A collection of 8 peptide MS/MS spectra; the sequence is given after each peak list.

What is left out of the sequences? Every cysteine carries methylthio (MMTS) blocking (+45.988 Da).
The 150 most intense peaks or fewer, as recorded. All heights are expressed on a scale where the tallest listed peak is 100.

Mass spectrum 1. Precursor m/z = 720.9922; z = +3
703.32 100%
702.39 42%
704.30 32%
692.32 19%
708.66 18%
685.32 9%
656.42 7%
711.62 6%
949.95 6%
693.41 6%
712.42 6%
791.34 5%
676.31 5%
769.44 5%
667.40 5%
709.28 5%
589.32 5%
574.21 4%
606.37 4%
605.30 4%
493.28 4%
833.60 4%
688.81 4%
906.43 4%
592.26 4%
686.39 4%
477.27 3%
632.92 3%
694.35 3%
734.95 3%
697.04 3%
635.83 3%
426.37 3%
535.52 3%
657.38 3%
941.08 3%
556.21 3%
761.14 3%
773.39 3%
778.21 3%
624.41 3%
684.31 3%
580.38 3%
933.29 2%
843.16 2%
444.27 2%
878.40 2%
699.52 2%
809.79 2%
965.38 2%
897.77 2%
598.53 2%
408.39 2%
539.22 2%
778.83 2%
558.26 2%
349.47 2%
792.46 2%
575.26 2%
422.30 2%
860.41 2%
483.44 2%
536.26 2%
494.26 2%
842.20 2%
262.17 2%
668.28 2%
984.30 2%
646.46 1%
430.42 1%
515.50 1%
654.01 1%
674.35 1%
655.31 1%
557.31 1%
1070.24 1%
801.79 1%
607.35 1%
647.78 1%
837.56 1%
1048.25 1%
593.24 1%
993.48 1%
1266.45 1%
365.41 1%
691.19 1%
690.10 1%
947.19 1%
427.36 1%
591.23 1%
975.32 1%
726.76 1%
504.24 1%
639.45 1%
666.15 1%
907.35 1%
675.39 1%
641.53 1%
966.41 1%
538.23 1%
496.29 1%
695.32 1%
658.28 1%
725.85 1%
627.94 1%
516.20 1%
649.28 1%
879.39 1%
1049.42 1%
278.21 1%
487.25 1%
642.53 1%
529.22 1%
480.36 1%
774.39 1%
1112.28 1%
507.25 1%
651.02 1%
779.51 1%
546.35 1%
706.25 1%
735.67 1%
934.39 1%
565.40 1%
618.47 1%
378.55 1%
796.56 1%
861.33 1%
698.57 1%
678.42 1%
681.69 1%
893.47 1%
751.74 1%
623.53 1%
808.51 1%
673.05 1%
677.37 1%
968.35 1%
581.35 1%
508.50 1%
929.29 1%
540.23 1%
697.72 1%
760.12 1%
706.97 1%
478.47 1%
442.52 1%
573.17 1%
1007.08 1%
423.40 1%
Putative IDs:
* RDSQASQSSTM[Oxidation]SSVSQQSSR isolated at M+1 (confident)
Labelled peaks: y6 692.32 | b13++ or y13-H2O++ 685.32 | b18++ 949.95 | y6 isotope 693.41 | y7 791.34 | y5 605.30 | b17++ 906.43 | y4 477.27 | b14++ 734.95 | y8 878.40 | y9 965.38 | b5 558.26 | y7 isotope 792.46 | y9 isotope 966.41 | y8 isotope 879.39 | y4 isotope 478.47

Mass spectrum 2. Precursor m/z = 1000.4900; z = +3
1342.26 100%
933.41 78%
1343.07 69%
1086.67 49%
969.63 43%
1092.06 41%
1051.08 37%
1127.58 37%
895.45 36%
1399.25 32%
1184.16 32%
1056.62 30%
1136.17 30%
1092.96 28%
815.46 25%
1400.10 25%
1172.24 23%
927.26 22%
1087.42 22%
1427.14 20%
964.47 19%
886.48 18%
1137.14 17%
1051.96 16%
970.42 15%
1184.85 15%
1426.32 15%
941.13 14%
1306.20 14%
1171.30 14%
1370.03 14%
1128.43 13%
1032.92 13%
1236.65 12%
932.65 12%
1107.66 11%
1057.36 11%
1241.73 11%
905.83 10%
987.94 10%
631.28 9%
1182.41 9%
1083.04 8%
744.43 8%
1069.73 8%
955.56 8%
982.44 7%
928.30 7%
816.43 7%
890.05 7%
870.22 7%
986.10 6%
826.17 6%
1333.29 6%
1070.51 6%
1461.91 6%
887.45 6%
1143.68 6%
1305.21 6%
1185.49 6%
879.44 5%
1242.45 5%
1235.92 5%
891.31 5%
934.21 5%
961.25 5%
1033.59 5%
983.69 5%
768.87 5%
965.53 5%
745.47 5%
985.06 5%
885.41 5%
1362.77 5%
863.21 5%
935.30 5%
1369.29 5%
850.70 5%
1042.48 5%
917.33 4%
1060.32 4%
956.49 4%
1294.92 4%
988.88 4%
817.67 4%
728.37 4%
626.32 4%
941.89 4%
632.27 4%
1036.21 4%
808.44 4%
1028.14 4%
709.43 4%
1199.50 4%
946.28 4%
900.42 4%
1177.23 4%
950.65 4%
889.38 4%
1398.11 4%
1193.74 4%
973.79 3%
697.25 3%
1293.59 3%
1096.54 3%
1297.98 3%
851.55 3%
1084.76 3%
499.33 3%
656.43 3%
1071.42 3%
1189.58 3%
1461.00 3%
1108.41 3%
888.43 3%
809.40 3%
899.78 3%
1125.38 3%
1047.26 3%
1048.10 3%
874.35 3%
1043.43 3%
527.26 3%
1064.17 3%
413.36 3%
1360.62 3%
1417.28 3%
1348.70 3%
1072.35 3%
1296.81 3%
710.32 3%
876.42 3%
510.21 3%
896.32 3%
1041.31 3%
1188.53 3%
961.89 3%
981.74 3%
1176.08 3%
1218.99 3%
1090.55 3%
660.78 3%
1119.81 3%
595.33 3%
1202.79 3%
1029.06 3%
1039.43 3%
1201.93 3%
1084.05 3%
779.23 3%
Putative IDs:
* EAHAHFQASLSSAQADFEALAALDQQIK isolated at M+2 (probable)
Labelled peaks: y26+++ 933.41 | b21++ 1092.06 | b22++ 1127.58 | y26++ 1399.25 | b23++ 1184.16 | b20++ 1056.62 | y7 815.46 | b18++ 964.47 | y8 886.48 | b27++ 1426.32 | b26++ 1370.03 | b24++ 1241.73 | y5 631.28 | y6 744.43 | y7 isotope 816.43 | y8 isotope 887.45 | y5 isotope 632.27

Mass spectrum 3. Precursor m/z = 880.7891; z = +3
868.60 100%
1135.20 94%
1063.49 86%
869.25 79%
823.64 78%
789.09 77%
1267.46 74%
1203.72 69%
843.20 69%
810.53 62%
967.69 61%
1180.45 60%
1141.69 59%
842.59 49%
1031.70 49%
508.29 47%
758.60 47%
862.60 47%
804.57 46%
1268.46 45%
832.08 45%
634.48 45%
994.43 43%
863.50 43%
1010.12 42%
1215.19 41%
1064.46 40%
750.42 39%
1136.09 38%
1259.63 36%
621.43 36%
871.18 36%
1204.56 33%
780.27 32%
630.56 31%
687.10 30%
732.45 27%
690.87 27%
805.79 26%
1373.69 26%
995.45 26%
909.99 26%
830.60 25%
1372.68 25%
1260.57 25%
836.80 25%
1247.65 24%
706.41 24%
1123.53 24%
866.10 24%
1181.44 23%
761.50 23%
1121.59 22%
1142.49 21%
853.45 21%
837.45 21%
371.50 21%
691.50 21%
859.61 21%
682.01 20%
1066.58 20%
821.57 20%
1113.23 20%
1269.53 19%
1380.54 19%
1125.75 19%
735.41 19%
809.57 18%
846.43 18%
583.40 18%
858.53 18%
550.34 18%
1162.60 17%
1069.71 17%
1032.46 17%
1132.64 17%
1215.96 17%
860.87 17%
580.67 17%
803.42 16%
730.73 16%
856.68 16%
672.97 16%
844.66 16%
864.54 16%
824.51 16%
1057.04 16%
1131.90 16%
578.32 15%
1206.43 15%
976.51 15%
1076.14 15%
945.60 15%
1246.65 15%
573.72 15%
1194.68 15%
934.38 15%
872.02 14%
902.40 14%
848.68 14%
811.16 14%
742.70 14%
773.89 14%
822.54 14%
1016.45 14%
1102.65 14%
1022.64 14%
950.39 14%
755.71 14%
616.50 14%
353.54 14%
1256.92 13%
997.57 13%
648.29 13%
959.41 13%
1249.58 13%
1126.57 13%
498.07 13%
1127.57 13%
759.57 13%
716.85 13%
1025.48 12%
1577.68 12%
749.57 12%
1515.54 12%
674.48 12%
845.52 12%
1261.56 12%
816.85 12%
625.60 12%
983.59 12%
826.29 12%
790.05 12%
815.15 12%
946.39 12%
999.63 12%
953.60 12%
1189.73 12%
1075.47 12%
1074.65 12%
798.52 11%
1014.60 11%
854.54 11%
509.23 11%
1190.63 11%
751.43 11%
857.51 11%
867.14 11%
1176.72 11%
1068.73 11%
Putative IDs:
* LPFGYKDLEPVISGEIMELHHSK isolated at M+1 (confident)
Labelled peaks: b20++ 1135.20 | b9 1063.49 | b15++ 823.64 | y14++ 789.09 | y11 1267.46 | b21++ 1203.72 | y21+++ 810.53 | y17++ 967.69 | y10 1180.45 | y20++ 1141.69 | y18++ 1031.70 | y4 508.29 | y11 isotope 1268.46 | b22+++ 832.08 | y11++ 634.48 | y8 994.43 | b18++ 1010.12 | y21++ 1215.19 | b9 isotope 1064.46 | y6 750.42 | b11 1259.63 | y5 621.43 | b11++ 630.56 | b12++ 687.10 | y12++ 690.87 | b12 isotope 1373.69 | y8 isotope 995.45 | y16++ 909.99 | b12 1372.68 | b11 isotope 1260.57 | b6 706.41 | y9 1123.53 | y10 isotope 1181.44 | y15++ 853.45 | b19++ 1066.58 | y19++ 1113.23 | y12 1380.54 | b5 578.32 | b17++ 945.60 | b8 934.38 | y4 isotope 509.23 | y6 isotope 751.43

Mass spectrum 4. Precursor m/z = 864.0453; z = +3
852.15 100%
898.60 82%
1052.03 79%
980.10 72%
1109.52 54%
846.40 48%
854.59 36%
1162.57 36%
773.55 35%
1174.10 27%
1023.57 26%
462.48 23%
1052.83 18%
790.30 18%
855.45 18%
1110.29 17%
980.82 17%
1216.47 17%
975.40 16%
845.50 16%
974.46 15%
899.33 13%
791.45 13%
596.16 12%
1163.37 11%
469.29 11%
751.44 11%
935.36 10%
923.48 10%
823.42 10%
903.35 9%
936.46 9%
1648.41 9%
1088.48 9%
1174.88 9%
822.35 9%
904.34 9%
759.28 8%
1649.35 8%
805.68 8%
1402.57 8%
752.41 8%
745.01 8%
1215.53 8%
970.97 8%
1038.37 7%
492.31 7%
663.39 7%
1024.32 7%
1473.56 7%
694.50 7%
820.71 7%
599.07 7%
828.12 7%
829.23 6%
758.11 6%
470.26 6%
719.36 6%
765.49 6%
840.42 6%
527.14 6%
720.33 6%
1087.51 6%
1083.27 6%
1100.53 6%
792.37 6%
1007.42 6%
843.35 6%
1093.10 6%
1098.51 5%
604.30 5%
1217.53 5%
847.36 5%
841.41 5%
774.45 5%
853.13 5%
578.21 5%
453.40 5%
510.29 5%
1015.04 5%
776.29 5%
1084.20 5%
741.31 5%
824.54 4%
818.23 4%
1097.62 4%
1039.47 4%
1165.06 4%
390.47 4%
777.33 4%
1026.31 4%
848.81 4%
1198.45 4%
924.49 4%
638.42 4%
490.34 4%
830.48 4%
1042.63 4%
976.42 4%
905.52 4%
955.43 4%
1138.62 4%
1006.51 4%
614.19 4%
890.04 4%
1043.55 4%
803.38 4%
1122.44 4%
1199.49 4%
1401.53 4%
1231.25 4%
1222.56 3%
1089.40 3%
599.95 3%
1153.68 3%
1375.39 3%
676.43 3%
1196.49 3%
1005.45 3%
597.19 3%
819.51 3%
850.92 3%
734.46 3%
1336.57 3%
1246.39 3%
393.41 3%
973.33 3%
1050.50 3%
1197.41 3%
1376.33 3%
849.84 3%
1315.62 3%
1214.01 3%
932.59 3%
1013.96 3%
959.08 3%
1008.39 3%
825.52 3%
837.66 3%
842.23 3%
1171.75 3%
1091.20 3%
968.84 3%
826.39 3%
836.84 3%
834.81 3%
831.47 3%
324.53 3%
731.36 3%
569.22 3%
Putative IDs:
* QNEDGSYSYGYESADGTFKIETK isolated at M+1 (confident)
Labelled peaks: y16++ 898.60 | y19++ 1052.03 | y17++ 980.10 | y10 or y20++ 1109.52 | y15++ 854.59 | b21-H2O++ 1162.57 | y14++ 773.55 | y21++ 1174.10 | y18++ 1023.57 | y8++ 462.48 | b4-H2O 469.29 | y8 923.48 | y6 765.49 | y8 isotope 924.49 | y4 490.34

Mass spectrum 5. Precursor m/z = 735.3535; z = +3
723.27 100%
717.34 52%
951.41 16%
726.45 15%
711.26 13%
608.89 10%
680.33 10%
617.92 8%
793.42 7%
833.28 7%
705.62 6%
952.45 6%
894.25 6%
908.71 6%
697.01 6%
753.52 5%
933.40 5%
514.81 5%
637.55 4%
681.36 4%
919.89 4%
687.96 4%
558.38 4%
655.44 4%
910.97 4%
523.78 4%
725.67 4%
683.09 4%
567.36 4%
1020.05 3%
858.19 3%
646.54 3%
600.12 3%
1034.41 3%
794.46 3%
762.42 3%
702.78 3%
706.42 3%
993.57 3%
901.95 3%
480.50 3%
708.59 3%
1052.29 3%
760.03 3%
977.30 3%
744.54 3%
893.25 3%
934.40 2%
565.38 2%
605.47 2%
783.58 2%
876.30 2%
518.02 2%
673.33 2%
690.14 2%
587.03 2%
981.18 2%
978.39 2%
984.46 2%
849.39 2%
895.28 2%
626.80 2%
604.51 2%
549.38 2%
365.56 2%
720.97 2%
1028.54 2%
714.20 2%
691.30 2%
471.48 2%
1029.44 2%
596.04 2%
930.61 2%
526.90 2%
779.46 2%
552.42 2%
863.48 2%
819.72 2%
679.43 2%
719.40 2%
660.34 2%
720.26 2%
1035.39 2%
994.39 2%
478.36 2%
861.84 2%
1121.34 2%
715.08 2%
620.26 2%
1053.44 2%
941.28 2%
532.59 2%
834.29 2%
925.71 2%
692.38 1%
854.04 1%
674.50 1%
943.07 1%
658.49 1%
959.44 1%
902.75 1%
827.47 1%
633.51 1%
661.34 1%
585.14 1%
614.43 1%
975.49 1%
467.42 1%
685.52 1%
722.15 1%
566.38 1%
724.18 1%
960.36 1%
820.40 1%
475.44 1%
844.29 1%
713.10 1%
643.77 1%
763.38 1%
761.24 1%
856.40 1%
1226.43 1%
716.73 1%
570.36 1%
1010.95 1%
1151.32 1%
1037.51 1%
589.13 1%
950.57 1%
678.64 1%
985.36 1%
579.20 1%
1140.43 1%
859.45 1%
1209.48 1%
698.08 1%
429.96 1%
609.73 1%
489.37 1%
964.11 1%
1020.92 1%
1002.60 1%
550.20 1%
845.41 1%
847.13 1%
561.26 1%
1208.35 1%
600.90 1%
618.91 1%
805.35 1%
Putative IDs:
* ESSSKGDNATSSTGTIDSIFAK isolated at M+1 (confident)
Labelled peaks: y9 951.41 | y6 680.33 | b13-H2O++ 617.92 | y7 793.42 | y9 isotope 952.45 | y6 isotope 681.36 | y7 isotope 794.46 | b10 977.30 | y5 565.38 | b9 876.30

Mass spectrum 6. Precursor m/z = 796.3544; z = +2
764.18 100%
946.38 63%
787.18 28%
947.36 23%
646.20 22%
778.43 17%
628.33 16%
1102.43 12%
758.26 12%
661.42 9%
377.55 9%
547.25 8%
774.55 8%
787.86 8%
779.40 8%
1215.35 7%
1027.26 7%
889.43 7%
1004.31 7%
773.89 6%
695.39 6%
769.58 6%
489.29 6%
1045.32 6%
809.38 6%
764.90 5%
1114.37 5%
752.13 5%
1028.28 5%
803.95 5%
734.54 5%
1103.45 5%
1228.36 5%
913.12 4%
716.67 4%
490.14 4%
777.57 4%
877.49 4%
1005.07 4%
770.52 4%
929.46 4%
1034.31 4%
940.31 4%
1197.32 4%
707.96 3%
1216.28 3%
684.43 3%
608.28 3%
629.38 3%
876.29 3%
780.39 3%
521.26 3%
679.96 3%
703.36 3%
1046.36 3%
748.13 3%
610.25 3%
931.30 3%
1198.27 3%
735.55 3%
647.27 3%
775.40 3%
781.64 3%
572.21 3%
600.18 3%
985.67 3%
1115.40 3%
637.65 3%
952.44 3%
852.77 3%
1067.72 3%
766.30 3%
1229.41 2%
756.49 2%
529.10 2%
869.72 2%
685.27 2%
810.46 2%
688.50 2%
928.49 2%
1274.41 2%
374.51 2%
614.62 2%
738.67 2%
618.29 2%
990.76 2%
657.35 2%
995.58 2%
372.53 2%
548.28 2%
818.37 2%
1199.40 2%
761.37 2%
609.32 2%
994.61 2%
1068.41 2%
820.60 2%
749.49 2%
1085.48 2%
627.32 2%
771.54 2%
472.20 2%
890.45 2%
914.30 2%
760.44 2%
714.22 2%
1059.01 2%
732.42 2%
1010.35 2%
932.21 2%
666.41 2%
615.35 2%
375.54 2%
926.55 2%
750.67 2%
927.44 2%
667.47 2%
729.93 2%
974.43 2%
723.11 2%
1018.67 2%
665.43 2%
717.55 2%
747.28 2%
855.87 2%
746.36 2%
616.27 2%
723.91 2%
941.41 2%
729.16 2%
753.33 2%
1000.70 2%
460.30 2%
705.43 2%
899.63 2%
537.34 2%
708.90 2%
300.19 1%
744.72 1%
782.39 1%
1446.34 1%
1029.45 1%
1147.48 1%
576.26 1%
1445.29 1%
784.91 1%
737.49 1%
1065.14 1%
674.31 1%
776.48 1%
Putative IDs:
* SAGFNSSMNSSFGAAR isolated at M+1 (confident)
Labelled peaks: b8-H2O 764.18 | p-H2O++ 787.18 | b6-NH3 547.25 | y7 695.39 | y8 809.38 | y6 608.28 | y5 521.26 | y8 isotope 810.46 | b13 1274.41 | b6-NH3 isotope 548.28

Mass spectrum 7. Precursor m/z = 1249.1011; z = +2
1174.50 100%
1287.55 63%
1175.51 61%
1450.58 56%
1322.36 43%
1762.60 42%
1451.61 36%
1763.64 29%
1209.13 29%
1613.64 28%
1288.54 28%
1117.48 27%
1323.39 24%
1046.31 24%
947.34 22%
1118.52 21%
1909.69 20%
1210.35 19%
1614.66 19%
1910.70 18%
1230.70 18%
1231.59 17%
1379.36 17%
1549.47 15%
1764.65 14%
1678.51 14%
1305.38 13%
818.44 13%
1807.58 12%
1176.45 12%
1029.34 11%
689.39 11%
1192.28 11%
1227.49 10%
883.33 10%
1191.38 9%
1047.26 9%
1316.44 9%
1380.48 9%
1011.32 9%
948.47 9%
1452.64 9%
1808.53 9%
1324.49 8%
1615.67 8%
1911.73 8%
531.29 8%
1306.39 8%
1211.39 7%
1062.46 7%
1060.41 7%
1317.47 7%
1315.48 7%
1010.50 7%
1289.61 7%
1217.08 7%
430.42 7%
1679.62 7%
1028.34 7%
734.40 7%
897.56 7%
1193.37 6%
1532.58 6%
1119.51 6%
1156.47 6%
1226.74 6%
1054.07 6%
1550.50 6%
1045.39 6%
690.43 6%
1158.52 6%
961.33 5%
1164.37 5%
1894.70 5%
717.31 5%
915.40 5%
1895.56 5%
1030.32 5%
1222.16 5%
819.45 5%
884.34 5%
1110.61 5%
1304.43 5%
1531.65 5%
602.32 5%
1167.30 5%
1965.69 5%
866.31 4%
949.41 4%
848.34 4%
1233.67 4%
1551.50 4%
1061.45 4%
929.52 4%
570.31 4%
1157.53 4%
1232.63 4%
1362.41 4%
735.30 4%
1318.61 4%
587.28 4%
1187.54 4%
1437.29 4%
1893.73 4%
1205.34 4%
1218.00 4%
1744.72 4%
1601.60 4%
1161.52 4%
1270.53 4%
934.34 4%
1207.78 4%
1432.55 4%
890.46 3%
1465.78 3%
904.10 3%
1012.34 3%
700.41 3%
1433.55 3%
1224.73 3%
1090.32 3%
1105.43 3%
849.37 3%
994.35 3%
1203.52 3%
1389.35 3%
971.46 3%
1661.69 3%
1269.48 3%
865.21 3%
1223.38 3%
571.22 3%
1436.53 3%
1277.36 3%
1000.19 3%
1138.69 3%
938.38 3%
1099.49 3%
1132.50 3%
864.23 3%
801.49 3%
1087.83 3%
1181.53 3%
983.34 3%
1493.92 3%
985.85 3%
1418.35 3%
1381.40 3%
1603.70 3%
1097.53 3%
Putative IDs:
* SKENQFCYYLGGLEESATGILK isolated at M+1 (confident)
Labelled peaks: y12 1174.50 | y13 1287.55 | y12 isotope 1175.51 | y14 1450.58 | b10 1322.36 | y16 1762.60 | y14 isotope 1451.61 | y16 isotope 1763.64 | y15 1613.64 | y13 isotope 1288.54 | y11 1117.48 | b10 isotope 1323.39 | b8 1046.31 | y9 947.34 | y11 isotope 1118.52 | y17 1909.69 | y15 isotope 1614.66 | y17 isotope 1910.70 | b11 1379.36 | b13 1549.47 | b14 1678.51 | b10-NH3 1305.38 | y8 818.44 | b15 1807.58 | b8-NH3 1029.34 | y7 689.39 | b9-NH3 1192.28 | b7 883.33 | b9-H2O 1191.38 | b8 isotope 1047.26 | b11 isotope 1380.48 | y9 isotope 948.47 | b15 isotope 1808.53 | y5 531.29 | b10-NH3 isotope 1306.39 | y10 1060.41 | b14 isotope 1679.62 | b9-NH3 isotope 1193.37 | y12-H2O 1156.47 | b13 isotope 1550.50 | y7 isotope 690.43 | b16 1894.70 | b16 isotope 1895.56 | b8-NH3 isotope 1030.32 | y8 isotope 819.45 | b7 isotope 884.34 | b10-H2O 1304.43 | y6 602.32 | b17 1965.69 | y10 isotope 1061.45 | y12-H2O isotope 1157.53 | b11-NH3 1362.41 | y16-H2O 1744.72 | y13-NH3 1270.53 | y14-H2O 1432.55 | y13-H2O 1269.48 | b7-H2O 865.21 | b12 1436.53 | y11-H2O 1099.49 | b12-H2O 1418.35

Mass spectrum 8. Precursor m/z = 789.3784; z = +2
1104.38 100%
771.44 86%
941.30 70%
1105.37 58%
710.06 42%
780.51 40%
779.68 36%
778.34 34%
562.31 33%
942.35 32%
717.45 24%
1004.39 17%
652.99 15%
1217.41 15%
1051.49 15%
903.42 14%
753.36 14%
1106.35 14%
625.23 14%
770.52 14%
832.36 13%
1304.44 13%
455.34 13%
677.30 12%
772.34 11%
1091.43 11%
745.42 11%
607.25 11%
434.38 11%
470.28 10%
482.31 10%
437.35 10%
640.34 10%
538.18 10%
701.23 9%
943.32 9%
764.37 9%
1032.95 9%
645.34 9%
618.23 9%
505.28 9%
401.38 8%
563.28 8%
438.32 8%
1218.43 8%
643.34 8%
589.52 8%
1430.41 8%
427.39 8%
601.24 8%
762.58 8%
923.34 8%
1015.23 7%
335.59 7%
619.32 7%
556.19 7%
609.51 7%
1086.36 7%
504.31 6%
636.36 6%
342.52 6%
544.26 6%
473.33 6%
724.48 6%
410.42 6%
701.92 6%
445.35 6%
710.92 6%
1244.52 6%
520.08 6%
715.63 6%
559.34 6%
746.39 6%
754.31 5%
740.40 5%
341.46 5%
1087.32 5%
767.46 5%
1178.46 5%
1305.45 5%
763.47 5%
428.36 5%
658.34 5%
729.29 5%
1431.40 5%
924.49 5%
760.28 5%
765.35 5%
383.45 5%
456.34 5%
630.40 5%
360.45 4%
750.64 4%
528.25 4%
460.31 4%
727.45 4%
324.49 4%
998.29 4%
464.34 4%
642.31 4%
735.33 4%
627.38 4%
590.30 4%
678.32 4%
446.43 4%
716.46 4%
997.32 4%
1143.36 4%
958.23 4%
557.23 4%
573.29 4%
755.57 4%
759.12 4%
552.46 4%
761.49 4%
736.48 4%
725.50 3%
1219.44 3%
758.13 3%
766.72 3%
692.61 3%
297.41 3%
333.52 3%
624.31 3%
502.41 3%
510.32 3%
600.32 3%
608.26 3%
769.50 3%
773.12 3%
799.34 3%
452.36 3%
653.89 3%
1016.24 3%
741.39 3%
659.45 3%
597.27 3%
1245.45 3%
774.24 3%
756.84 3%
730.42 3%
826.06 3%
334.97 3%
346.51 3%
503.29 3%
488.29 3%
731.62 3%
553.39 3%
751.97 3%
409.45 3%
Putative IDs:
* SANSLYYTDKTGEK isolated at M+1 (confident)
Labelled peaks: y9 1104.38 | y8 941.30 | y9 isotope 1105.37 | y12++ 710.06 | p-H2O++ 779.68 | y7 778.34 | y5 562.31 | y8 isotope 942.35 | y11++ 652.99 | y10 1217.41 | y11 1304.44 | y6 677.30 | y13++ 745.42 | b6-H2O 618.23 | y5 isotope 563.28 | y10 isotope 1218.43 | y8-H2O 923.34 | b9 1015.23 | y9-H2O 1086.36 | b11 1244.52 | y11 isotope 1305.45 | y8-H2O isotope 924.49 | y7-H2O 760.28 | b9-NH3 998.29 | y6 isotope 678.32 | b9-H2O 997.32 | b10 1143.36 | b7 799.34 | b9 isotope 1016.24 | b11 isotope 1245.45

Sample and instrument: The sample was taken from Bemisia tabaci. The sample: material: whole adult insects; medium: cotton seedlings. Cleaved with trypsin. Mass spectrometer: LTQ Orbitrap Velos. Low-resolution MS/MS; allow 0.5 m/z on fragment masses.